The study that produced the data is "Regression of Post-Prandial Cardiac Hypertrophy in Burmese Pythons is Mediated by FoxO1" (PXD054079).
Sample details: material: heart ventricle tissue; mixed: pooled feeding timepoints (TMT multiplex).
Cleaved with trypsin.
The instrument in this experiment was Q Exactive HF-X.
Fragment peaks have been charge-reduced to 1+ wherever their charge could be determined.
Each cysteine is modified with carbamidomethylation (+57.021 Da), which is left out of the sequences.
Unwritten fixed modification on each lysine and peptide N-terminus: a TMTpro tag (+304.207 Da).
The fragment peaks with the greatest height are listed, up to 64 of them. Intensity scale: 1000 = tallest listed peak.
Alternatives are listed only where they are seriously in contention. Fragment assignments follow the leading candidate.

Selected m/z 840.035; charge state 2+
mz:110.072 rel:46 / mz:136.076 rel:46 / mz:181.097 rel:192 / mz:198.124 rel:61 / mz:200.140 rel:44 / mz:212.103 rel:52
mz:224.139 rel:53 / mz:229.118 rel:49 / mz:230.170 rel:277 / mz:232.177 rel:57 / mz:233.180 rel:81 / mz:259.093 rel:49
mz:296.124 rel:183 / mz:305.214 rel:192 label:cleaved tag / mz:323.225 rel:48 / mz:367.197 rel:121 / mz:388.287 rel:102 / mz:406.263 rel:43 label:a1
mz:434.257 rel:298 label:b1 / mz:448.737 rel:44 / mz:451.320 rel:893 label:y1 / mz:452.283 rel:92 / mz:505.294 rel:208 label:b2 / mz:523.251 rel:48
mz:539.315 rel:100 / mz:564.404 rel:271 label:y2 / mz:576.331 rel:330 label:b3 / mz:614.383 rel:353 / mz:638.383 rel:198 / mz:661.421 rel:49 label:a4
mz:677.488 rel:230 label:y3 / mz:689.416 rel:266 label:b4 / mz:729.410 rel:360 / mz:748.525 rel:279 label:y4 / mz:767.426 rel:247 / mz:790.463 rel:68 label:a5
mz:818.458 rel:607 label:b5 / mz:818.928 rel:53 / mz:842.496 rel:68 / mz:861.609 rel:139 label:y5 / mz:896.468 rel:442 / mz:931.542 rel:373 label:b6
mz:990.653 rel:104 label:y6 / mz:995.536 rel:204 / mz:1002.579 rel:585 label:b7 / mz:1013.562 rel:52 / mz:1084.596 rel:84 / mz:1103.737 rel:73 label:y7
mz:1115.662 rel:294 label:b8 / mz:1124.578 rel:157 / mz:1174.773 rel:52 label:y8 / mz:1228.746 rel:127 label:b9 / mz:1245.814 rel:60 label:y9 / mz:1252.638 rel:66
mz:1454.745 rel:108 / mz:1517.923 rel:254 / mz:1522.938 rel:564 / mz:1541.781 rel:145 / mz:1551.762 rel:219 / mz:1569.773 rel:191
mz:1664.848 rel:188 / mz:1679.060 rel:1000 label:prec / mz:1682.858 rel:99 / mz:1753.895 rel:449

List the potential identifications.
EAALEIALIK 99%

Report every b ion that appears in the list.
b1, b2, b3, b4, b5, b6, b7, b8 and b9.

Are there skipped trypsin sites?
No.